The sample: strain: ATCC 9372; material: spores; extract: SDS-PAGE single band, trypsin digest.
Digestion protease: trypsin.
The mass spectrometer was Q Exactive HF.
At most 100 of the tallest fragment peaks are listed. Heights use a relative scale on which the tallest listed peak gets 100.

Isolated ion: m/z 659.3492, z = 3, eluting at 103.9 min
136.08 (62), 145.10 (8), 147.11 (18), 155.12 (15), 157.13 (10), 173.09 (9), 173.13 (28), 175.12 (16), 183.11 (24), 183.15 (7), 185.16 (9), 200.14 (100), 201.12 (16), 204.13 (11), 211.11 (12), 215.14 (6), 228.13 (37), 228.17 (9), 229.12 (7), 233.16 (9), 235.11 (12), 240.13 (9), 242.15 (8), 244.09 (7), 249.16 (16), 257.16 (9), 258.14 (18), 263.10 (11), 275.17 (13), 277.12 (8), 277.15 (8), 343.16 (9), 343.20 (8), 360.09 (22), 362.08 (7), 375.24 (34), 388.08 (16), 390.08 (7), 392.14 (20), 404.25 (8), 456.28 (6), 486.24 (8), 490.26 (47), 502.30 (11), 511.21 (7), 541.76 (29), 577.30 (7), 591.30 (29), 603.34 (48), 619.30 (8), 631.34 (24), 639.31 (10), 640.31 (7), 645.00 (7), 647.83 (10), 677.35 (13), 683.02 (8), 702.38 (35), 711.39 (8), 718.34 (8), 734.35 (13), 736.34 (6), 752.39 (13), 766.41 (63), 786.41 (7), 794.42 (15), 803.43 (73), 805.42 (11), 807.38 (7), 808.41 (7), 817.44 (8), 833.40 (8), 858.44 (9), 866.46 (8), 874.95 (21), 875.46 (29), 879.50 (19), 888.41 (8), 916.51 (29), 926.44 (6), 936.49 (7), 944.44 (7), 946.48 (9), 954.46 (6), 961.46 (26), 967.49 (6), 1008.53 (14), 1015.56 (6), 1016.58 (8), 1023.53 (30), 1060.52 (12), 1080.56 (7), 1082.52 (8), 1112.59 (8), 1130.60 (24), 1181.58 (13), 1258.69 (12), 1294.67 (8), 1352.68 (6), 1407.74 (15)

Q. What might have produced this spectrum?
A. NLDFEVKDVLTAENIQK - 99%

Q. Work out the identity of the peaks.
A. y1 at 147.11 | a2 at 200.14 | b2-NH3 at 211.11 | b2 at 228.13 | y2-H2O at 257.16 | y2-NH3 at 258.14 | y2 at 275.17 | b3 at 343.16 | internal VKD at 343.20 | internal DFE at 392.14 | y4 at 502.30 | y5 at 631.34 | y6 at 702.38 | b6 at 718.34 | y7-NH3 at 786.41 | y7 at 803.43 | y14 2+ at 817.44 | y15-NH3 2+ at 866.46 | y15 2+ at 874.95 | y8 at 916.51 | b8-NH3 at 944.44 | b8 at 961.46 | y9 at 1015.56 | b9 at 1060.52 | y10-H2O at 1112.59 | y10 at 1130.60 | y11 at 1258.69

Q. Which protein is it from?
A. GTP pyrophosphokinase (BATR1942_11530, A0ABM5LZJ3), residues 503 to 519.